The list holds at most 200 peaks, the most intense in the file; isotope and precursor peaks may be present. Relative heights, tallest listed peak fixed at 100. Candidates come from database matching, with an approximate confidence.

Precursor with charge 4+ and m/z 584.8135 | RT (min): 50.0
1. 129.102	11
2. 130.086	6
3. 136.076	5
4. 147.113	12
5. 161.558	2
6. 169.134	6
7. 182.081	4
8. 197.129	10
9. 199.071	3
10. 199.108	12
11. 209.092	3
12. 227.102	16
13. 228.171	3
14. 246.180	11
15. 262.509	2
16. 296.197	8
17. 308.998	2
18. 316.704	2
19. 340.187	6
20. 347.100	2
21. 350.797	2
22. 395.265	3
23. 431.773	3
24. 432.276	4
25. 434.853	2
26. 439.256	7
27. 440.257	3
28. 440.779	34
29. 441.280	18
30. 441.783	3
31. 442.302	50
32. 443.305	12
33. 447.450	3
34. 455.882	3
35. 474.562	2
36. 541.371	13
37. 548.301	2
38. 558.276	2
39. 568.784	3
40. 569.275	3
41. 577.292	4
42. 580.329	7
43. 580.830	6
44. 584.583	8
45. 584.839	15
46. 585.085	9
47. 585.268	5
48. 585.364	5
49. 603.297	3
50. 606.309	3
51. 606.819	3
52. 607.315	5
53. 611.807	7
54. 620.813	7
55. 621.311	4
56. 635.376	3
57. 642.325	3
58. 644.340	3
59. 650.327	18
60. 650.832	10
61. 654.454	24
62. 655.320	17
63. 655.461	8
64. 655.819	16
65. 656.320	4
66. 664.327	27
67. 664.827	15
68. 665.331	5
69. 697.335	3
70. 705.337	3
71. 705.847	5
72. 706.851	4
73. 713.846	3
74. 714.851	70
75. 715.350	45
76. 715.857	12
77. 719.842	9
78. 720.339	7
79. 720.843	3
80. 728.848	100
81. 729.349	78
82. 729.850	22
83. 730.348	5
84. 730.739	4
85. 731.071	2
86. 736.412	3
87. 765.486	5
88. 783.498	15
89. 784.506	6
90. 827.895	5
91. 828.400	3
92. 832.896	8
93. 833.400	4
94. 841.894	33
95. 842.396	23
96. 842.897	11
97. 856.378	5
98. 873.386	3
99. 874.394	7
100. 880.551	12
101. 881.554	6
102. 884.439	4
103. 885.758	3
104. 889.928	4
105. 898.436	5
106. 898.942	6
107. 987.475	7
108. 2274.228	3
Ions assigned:
| m/z | ion |
|---|---|
| 147.113 | y1 +K |
| 246.180 | y2 +V |
| 442.302 | y4 +PV |
| 541.371 | y5 +V |
| 654.454 | y6 +L |
| 783.498 | y7 +E |
| 880.551 | y8 +P |
| 440.779 | y8++ |
| 577.292 | b9++ |
| 620.813 | b10++ +S |
| 664.327 | b11++ +S |
| 728.848 | b12++ +E |
| 841.894 | b14++ +PE |
| 898.436 | b15++ +L |
| 129.102 | y1-H2O |
| 130.086 | y1-NH3 |
| 228.171 | y2-H2O |
| 765.486 | y7-H2O |
| 431.773 | y8-H2O++ |
| 568.784 | b9-NH3++ |
| 611.807 | b10-H2O++ |
| 655.320 | b11-H2O++ |
| 719.842 | b12-H2O++ |
| 832.896 | b14-H2O++ |
| 889.928 | b15-NH3++ |
| 169.134 | internal VP-CO |
| 197.129 | internal VP |
| 199.108 | internal EP-CO |
| 209.092 | internal EP-H2O |
| 227.102 | internal EP |
| 296.197 | internal VPV |
| 340.187 | internal PEL |
| 395.265 | internal VPVV |
| 439.256 | internal PELV |
| 635.376 | internal PELVPV |
| 432.276 | y8-H2O++ iso1 |
| 440.257 | internal PELV iso1 |
| 441.280 | y8++ iso1 |
| 441.783 | y8++ iso2 |
| 443.305 | y4 iso1 |
| 621.311 | b10++ iso1 |
| 655.461 | y6 iso1 |
| 655.819 | b11-H2O++ iso1 |
| 656.320 | b11-H2O++ iso2 |
| 664.827 | b11++ iso1 |
| 665.331 | b11++ iso2 |
| 720.339 | b12-H2O++ iso1 |
| 720.843 | b12-H2O++ iso2 |
| 729.349 | b12++ iso1 |
| 729.850 | b12++ iso2 |
| 730.348 | b12++ iso3 |
| 784.506 | y7 iso1 |
| 833.400 | b14-H2O++ iso1 |
| 842.396 | b14++ iso1 |
| 842.897 | b14++ iso2 |
| 881.554 | y8 iso1 |
| 898.942 | b15++ iso1 |
Shortlist:
  (cam)-QPRQRQQSSSSEPELVPVVK (uncertain, 55%)
Precursor neutral mass: 2335.225 Da

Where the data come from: The material is from Trichoplusia ni. Protein cleavage by trypsin. Acquisition details: instrument Orbitrap Exploris 480, fragmentation HCD.